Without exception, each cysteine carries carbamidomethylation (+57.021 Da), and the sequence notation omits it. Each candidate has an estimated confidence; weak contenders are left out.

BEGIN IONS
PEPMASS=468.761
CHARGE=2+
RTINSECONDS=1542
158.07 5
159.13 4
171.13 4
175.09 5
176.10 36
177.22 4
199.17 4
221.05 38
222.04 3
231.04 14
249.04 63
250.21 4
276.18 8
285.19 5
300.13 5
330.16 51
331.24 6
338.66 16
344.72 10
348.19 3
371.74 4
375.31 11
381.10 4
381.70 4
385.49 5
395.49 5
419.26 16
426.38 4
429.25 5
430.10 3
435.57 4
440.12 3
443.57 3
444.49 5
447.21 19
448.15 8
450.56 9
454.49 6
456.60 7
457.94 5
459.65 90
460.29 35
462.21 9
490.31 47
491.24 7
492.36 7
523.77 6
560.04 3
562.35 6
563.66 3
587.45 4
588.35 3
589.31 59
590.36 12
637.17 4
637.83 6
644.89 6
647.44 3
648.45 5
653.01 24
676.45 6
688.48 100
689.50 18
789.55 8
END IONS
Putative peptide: FTVVDVTR
Estimated probability: 0.99
Other possibilities: nothing close
Modified residues: none
Molecular formula: C42H69N11O13
Bond coverage: 7 of 7
Protein's organism: Trypanosoma brucei
Neutral mass: 935.507 Da
Peak identities: 175.09 y1 | 221.05 a2 | 231.04 b2-18 | 249.04 b2 | 276.18 y2 | 330.16 b3-18 | 344.72 y6^2 | 348.19 b3 | 375.31 y3 | 419.26 a4 | 429.25 b4-18 | 447.21 b4 | 459.65 p-18^2 | 490.31 y4 | 491.24 y4 iso1 | 562.35 b5 | 589.31 y5 | 590.36 y5 iso1 | 688.48 y6 | 689.50 y6 iso1 | 789.55 y7

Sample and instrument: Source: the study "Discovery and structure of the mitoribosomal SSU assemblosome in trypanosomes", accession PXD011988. Sample organism: Trypanosoma brucei brucei TREU927. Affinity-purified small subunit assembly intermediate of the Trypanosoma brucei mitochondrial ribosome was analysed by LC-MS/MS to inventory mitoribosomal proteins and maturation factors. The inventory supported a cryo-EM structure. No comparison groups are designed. Peptides were produced with trypsin as the protease. Tandem mass spectra were obtained on LTQ Orbitrap Elite. Fragments were measured at unit resolution, so match them within 0.5 m/z.